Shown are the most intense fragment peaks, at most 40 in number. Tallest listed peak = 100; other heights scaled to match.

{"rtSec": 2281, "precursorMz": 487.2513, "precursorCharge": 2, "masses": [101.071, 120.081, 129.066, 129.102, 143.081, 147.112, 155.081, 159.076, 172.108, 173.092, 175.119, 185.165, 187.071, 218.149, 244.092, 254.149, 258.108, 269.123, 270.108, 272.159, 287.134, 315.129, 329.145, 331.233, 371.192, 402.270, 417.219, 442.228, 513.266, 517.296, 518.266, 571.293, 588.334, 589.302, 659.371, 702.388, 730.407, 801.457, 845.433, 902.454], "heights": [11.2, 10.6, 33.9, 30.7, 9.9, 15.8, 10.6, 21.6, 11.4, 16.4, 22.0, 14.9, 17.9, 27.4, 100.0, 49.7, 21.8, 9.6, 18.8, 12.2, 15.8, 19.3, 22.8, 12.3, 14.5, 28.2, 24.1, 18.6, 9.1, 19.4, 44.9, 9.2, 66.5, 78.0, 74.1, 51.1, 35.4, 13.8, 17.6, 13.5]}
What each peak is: [(101.071, "a2"), (129.066, "b2"), (129.102, "y1-H2O"), (143.081, "int(AA)"), (147.112, "y1"), (159.076, "int(DA-CO)"), (187.071, "int(DA)"), (218.149, "y2"), (244.092, "b3"), (258.108, "int(DAA)"), (287.134, "a4"), (315.129, "b4"), (329.145, "int(DAAA)"), (331.233, "y3"), (371.192, "int(ADAL)"), (402.270, "y4"), (517.296, "y5"), (588.334, "y6"), (659.371, "y7"), (730.407, "y8"), (845.433, "y9"), (902.454, "y10")]
Best candidate: AGDAAADALAK [99%]
Modified residues: none
Calculated monoisotopic mass: 972.4876 Da
Explained intensity: 60%
Bonds covered: 10 of 10
Precursor neutral mass: 972.488 Da
Residues whose order the peaks leave open: none
Further peaks fit a co-eluting peptide: ATVLATGGAGR, 2+, precursor 487.27. Ions: b2 173.092, y1 175.119, b3 272.159, y5 417.219, y6 518.266, y7 589.302, y8 702.388, y9 801.457

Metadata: Protease used: trypsin. Recorded on Q Exactive HF.